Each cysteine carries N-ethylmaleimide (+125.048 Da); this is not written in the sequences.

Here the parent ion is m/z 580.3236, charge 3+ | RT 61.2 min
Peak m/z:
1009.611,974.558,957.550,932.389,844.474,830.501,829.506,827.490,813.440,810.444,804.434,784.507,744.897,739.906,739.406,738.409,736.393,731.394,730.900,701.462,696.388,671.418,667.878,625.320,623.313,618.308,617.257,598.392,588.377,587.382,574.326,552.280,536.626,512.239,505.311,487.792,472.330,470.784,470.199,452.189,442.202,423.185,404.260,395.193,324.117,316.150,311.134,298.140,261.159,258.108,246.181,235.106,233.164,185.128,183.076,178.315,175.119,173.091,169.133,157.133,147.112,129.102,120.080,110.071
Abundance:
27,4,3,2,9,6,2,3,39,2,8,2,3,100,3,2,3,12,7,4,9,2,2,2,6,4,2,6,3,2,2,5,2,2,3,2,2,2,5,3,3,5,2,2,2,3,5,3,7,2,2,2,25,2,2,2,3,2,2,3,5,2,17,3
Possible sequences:
  IFSGTSHPQLAQLIAR - firm
Modified residues: none; Theoretical neutral mass: 1737.9526 Da; Share of listed intensity explained: 68%; Cleavages seen: 8 of 15; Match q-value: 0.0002; From protein: ribose-phosphate diphosphokinase (RHTO0S_20e01882g, A0A061BFP0); Protein positions: 9-24; Taxon: Rhodotorula toruloides; Neutral mass: 1737.949 Da
Marked peaks:
imm(H): 110.071
imm(F): 120.080
internal LA-CO: 157.133
y1: 175.119
internal LA: 185.128
a2: 233.164
internal FS: 235.106
b2: 261.159
y9++: 505.311
prec-H2O+++: 574.326
b12-H2O++: 625.320
y12++: 667.878
y6: 671.418
y13++: 696.388
y14-H2O++: 730.900
y14-NH3++: 731.394
b14-H2O++: 738.409
y14++: 739.906
y7: 784.507
y15-H2O++: 804.434
y15++: 813.440
y9: 1009.611

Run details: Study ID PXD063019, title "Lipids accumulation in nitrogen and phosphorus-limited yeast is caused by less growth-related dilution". The study's record names Yarrowia lipolytica and Rhodotorula toruloides. Experimental condition: strain: IFO0880; material: cells; method: label-free data-dependent acquisition, Orbitrap Fusion Lumos. Proteins were subjected to digestion with trypsin. Fragmentation technique: HCD.